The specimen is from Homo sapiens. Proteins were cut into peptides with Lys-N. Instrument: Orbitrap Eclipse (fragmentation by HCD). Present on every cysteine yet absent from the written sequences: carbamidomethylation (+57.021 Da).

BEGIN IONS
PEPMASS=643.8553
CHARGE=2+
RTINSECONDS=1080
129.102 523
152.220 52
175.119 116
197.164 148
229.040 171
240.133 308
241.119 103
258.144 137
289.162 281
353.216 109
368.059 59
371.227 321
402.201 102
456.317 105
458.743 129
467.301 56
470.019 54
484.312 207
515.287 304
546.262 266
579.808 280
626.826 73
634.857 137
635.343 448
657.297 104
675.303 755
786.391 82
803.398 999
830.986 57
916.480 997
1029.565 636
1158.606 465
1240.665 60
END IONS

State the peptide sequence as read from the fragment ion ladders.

In neutral form, the 2+ precursor at m/z 643.8553 has a mass of 1285.696 Da.

y-ion ladder, read starting at the C-terminus, from H2O plus a proton (19.018):
y1 175.119: +156.101 = R
y2 289.162: +114.043 = N
y4 546.262: +257.100 = possibly A + W, or C(+57.02) + P, or E + Q (order not shown)
y5 675.303: +129.041 = E
y6 803.398: +128.095 = K
y7 916.480: +113.082 = L/I
y8 1029.565: +113.085 = L/I
y9 1158.606: +129.041 = E
End of the y ladder to MH+: 128.10 = K

Beginning at a proton (1.007), read the b ions from the N-terminus:
b2 258.144: +257.137 = possibly E + K, or R + T (order not shown)
b3 371.227: +113.083 = L/I
b4 484.312: +113.085 = L/I

Partial sequence: KELLKE{257.100}NR. L = Leu or Ile.

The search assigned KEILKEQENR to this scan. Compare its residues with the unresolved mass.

QE weighs 257.101, for the gap of 257.100.
The peptide's calculated mass is 1285.699 Da.

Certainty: 99%
Peak labels: 175.119 -> y1 +R, 289.162 -> y2 +N, 546.262 -> y4 +QE, 675.303 -> y5 +E, 803.398 -> y6 +K, 402.201 -> y6(2+), 916.480 -> y7 +L, 458.743 -> y7(2+), 1029.565 -> y8 +I, 515.287 -> y8(2+), 1158.606 -> y9 +E, 579.808 -> y9(2+), 258.144 -> b2 +KE, 371.227 -> b3 +I, 484.312 -> b4 +L, 657.297 -> y5-H2O, 240.133 -> b2-H2O, 241.119 -> b2-NH3, 353.216 -> b3-H2O, 456.317 -> a4, 634.857 -> precursor-H2O(2+), 635.343 -> precursor-NH3(2+)